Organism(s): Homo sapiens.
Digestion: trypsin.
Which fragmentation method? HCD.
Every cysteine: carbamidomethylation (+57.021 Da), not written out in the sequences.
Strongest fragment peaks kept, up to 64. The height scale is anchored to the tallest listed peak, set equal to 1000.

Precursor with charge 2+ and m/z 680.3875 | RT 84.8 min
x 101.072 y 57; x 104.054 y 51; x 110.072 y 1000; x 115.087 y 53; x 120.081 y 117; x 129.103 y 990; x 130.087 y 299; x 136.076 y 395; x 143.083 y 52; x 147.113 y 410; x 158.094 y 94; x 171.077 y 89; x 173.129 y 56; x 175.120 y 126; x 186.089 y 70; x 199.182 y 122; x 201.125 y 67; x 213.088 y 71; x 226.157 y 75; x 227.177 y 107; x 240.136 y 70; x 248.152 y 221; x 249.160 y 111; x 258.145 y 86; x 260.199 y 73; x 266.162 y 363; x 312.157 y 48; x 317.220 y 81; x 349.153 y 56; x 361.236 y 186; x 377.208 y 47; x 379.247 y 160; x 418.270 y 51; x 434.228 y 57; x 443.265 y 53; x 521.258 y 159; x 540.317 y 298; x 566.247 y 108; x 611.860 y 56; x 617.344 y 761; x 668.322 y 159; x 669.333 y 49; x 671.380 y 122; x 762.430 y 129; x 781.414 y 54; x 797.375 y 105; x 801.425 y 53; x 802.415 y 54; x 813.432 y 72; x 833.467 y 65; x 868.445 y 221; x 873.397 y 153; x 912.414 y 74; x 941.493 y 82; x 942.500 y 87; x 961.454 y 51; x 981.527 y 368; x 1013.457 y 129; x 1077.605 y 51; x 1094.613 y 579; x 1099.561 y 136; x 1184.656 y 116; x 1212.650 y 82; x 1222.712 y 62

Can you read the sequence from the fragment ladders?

The precursor is at m/z 680.3875, its charge is 2+, and its neutral mass is 1358.760 Da.

In the y series, reading runs from the C-terminus and begins at water plus a proton (19.018):
y1 147.113: +128.095 = K
y3 377.208: +230.095 = a gap that fits E + T, or M + V (order open)
y4 434.228: +57.020 = G
y5 521.258: +87.030 = S
y6 668.322: +147.064 = F
y7 781.414: +113.092 = L/I
y8 868.445: +87.031 = S
y9 981.527: +113.082 = L/I
y10 1094.613: +113.086 = L/I
y11 1222.712: +128.099 = K
The whole peptide (MH+) lies 137.06 above the last y ion, matching H

b ladder as read from the N-terminus, with a proton (1.007) as the base:
b2 266.162: +265.155 = a gap that fits H + K (order open)
b3 379.247: +113.085 = L/I

Together the steps give HKLLSLFSG<230.095>K, with each open stretch written as its mass. Read L as L or I.

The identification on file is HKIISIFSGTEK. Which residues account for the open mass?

TE accounts for the 230.095 gap (calc. 230.090).
The peptide's calculated mass is 1358.756 Da.

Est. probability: 0.99
Peak identities: imm. H = 110.072 | y1-H2O = 129.103 | y10 = 1094.613 | y1 = 147.113 | y9 = 981.527 | b2 = 266.162 | y1-NH3 = 130.087 | y8 = 868.445 | b2-H2O = 248.152 | b3-H2O = 361.236 | b3 = 379.247 | y6 = 668.322 | y5 = 521.258 | p-H2O 2+ = 671.380 | internal-II-CO = 199.182 | imm. F = 120.081 | internal-II = 227.177 | y2-H2O = 258.145 | internal-IS = 201.125 | y11 = 1222.712 | y4 = 434.228 | y11 2+ = 611.860 | internal-IS-CO = 173.129 | y7 = 781.414 | y3 = 377.208